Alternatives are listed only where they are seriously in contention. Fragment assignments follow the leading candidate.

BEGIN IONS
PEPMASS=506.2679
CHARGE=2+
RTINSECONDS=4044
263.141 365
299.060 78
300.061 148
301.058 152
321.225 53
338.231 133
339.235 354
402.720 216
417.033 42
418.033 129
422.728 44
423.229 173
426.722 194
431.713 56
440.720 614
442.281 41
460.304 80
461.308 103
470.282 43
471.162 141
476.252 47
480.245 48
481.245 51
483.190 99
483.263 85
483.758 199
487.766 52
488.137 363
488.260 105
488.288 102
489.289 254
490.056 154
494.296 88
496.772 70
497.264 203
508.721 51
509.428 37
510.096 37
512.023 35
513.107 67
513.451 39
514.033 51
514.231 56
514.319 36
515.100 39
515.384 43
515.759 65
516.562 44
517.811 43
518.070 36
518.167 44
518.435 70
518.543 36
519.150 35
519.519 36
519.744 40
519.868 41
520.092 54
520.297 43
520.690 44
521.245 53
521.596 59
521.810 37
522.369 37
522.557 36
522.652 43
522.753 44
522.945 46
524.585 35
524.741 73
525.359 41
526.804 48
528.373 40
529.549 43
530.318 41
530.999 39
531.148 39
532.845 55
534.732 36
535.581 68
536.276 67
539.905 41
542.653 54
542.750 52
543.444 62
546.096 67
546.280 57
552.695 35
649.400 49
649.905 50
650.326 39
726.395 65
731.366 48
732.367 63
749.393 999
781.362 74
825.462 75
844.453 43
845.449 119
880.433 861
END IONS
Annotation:
| m/z | ion |
|---|---|
| 263.141 | y2 |
| 431.713 | b9-H2O^2 |
| 440.720 | b9^2 |
| 476.252 | y5 |
| 497.264 | parent-H2O^2 |
| 536.276 | b5 |
| 650.326 | b7 |
| 726.395 | y7 |
| 749.393 | b8 |
| 825.462 | y8 |
| 880.433 | b9 |
Peptide: GEVHIGGVML
How sure: 99%
Lower-ranked matches: n/a
Modifications: none; Error: -0.6 ppm; Cleavages seen: 6 of 9; Protein's organism: Homo sapiens; Precursor neutral mass: 1010.521 Da

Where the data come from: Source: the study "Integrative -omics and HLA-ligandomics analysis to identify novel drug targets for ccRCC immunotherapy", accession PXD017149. The analysed material came from Homo sapiens. The sample: material: tumor tissue; clinical group: clear cell renal cell carcinoma; extract: HLA class I peptides (W6/32 immunoprecipitation). No protease was used to prepare these peptides. MS2 spectra: CID, acquired on LTQ Orbitrap.